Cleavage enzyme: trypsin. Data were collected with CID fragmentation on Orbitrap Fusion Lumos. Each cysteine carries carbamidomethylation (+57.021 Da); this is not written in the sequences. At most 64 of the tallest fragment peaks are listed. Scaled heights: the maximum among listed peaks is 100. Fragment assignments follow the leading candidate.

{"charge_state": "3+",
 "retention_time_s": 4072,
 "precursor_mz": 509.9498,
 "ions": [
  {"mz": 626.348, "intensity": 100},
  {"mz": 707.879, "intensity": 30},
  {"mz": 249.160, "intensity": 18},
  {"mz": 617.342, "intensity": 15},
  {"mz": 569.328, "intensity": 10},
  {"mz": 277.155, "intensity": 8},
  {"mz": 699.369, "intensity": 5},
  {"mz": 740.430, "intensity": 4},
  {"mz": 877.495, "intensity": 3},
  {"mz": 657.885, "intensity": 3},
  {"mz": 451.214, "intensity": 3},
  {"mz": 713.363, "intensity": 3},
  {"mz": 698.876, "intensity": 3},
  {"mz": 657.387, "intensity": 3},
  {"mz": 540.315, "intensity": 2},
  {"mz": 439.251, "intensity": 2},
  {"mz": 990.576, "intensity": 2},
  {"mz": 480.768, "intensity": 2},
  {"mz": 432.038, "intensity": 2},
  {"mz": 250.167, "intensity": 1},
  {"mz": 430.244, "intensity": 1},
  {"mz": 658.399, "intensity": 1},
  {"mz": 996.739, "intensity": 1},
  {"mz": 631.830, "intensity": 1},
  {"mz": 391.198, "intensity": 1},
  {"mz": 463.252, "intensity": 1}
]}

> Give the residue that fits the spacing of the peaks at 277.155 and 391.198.
For a gap of 114.043, the match is asparagine (N), with residue mass 114.043.

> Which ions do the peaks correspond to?
- 626.348: y10 2+
- 707.879: y11 2+
- 249.160: a2
- 617.342: y10-H2O 2+
- 569.328: y9 2+
- 277.155: b2
- 699.369: y11-NH3 2+
- 740.430: y6
- 877.495: y7
- 698.876: y11-H2O 2+
- 540.315: y4
- 439.251: y7 2+
- 990.576: y8
- 430.244: y7-H2O 2+
- 391.198: b3

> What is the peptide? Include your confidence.
LYNFIHTVVFFK
Chance of being right: 99%
Lower-ranked matches: n/a

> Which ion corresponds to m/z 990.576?
m/z 990.576 is y8: the last 8 residues (IHTVVFFK), charge 1+.

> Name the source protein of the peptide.
Serine-repeat antigen protein 6 (SERA6, Q9TY96), residues 858 to 869.